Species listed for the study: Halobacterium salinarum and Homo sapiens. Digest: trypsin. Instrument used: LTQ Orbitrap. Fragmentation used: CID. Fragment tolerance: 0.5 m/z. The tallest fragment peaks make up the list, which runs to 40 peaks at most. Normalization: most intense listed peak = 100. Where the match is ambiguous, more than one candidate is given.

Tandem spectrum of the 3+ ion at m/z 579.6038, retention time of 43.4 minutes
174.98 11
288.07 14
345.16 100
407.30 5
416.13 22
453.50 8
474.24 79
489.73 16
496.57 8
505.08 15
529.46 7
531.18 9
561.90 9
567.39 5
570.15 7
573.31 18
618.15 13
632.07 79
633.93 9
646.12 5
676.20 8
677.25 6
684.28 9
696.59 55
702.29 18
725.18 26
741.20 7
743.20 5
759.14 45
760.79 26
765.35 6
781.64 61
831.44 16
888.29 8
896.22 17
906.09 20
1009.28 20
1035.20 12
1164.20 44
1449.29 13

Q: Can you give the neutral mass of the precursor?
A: With 1.00728 as the proton mass, (m/z − 1.00728) × 3 = 1735.790 Da.

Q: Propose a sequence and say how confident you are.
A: SEAGADDLFEEVEGLR (secure)

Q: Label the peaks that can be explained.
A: [(174.98, "y1"), (288.07, "y2 or b3"), (345.16, "y3"), (416.13, "b5"), (453.50, "b9^2"), (474.24, "y4"), (489.73, "y8^2"), (531.18, "b6"), (573.31, "y5"), (618.15, "a7"), (632.07, "b12^2"), (646.12, "b7"), (684.28, "y6-H2O"), (696.59, "b13^2 or y12^2"), (702.29, "y6"), (725.18, "b14^2 or y13^2"), (741.20, "b8-H2O"), (759.14, "b8"), (760.79, "y14^2"), (781.64, "b15^2"), (831.44, "y7"), (888.29, "b9-H2O"), (906.09, "b9"), (1035.20, "b10"), (1164.20, "b11"), (1449.29, "b14 or y13")]

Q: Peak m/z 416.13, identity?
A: At m/z 416.13 the ion is b5, which denotes the first 5 residues (SEAGA), charge 1+.

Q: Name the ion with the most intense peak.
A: m/z 345.16 is y3: the last 3 residues (GLR), charge 1+.